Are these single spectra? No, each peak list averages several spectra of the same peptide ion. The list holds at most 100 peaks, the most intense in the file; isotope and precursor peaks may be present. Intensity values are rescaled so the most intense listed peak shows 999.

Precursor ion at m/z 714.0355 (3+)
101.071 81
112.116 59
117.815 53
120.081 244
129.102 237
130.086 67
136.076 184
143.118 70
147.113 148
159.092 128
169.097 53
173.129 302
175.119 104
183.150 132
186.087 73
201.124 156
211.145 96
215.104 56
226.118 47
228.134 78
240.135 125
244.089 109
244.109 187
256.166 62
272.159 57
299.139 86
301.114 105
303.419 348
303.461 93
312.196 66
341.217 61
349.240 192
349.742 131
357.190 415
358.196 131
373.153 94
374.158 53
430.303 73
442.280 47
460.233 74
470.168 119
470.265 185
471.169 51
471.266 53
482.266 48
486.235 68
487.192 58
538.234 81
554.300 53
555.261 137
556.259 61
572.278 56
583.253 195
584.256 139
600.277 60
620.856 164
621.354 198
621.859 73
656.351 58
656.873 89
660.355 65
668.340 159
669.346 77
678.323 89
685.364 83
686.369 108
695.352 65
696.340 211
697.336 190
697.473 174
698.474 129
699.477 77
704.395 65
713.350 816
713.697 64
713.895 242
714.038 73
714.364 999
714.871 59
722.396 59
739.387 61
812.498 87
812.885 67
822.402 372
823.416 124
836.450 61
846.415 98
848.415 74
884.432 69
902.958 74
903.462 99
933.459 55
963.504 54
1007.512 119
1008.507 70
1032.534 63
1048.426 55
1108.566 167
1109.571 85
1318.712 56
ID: DSSGKYLAPITGNNYELGLK (99%)
Modified residues: none
Source protein: Hydroxamate siderophore receptor FhuE (fhuE, P16869)
Species: Escherichia coli
Order taken from the database: D1-A8, G12-N13, Y15-E16, L17-L19
What each peak is:
m/z 129.102: y1-H2O
m/z 130.086: y1-NH3
m/z 136.076: immonium Y
m/z 147.113: y1
m/z 272.159: int(ITG)
m/z 312.196: int(PIT)
m/z 430.303: y4
m/z 460.233: b9^2+
m/z 686.369: y13-H2O^2+
m/z 704.395: y6-H2O
m/z 714.038: precursor^3+
m/z 722.396: y6
m/z 822.402: b8
m/z 823.416: b8 isotope
m/z 836.450: y7
m/z 933.459: y8-NH3
m/z 1007.512: y9
m/z 1008.507: y9 isotope
m/z 1032.534: b10
m/z 1108.566: y10
m/z 1109.571: y10 isotope
m/z 1318.712: y12

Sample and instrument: Sample source (organism): Escherichia coli. Ion dissociation was performed by HCD.